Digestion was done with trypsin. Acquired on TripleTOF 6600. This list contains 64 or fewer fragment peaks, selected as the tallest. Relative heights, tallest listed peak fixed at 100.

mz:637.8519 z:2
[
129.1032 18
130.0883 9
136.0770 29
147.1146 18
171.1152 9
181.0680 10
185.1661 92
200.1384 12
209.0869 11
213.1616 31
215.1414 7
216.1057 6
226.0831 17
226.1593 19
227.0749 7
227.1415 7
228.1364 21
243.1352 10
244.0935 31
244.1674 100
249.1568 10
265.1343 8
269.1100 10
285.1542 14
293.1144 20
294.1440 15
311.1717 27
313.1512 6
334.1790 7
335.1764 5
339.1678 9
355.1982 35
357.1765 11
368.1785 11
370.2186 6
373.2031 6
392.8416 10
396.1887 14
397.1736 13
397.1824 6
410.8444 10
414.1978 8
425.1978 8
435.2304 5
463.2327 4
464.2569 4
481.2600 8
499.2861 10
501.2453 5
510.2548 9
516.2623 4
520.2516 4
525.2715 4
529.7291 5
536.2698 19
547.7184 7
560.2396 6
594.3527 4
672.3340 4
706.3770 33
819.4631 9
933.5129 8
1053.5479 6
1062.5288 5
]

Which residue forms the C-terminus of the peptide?
Residue: lysine (K).

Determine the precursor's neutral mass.
From (m/z − 1.00728) × 2 we get 1273.689 Da.

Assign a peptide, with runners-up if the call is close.
VIENIGIYEPK (confident, 99%)

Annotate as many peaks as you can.
129.10 y1-H2O, 130.09 y1-NH3, 136.08 immonium Y, 147.11 y1, 171.12 internal-IG, 185.17 a2, 200.14 internal-NI-CO, 213.16 b2, 215.14 internal-IE-CO, 226.08 internal-EN-H2O, 227.14 y2-NH3, 228.14 internal-NI, 243.14 internal-IE, 244.09 internal-EN, 244.17 y2, 285.15 internal-NIG, 293.11 internal-YE, 334.18 internal-GIY, 339.17 internal-IEN-H2O, 355.20 y3-H2O, 357.18 internal-IEN, 373.20 y3, 414.20 internal-ENIG, 536.27 y4, 706.38 y6, 819.46 y7, 933.51 y8, 1062.53 y9

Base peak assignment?
Assignment for m/z 244.1674: y2, i.e. the last 2 residues (PK), charge 1+.

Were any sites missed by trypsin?
No missed cleavages.

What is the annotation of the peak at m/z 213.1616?
m/z 213.1616 is identified as b2, representing the first 2 residues (VI), charge 1+.

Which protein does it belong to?
Small ribosomal subunit protein bS16 (rpsP, Q8NNX3), residues 33 to 43.